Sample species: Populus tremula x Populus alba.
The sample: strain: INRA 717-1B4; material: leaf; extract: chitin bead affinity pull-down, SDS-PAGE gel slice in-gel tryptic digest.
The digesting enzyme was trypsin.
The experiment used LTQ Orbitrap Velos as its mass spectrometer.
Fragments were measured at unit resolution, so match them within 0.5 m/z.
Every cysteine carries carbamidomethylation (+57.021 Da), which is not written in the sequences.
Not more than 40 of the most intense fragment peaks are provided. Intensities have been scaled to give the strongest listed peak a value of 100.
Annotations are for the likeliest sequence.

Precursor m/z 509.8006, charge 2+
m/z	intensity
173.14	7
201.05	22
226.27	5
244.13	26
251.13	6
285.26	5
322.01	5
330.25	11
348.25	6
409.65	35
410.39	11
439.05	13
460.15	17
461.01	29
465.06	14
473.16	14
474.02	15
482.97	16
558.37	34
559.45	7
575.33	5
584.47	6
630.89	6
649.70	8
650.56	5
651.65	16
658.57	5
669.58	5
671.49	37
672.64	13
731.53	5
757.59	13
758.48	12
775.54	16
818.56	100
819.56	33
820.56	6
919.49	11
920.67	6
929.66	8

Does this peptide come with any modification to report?
No modifications to list.

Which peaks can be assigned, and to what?
244.13 is y2 +PK; 558.37 is y5 +NTV; 671.49 is y6 +I; 818.56 is y7 +F; 409.65 is y7²⁺; 919.49 is y8 +T; 460.15 is y8²⁺; 201.05 is b2 +VT; 348.25 is b3 +F; 575.33 is b5 +IN; 775.54 is b7 +TV; 226.27 is y2-H2O; 330.25 is b3-H2O; 757.59 is b7-H2O; 173.14 is a2; 559.45 is y5 13C; 672.64 is y6 13C; 819.56 is y7 13C; 920.67 is y8 13C

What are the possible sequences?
{"VTFINTVPK": "near certain"}

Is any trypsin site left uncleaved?
The peptide contains none.

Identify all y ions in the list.
y2, y5, y6, y7 and y8.

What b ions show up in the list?
b2, b3, b5 and b7.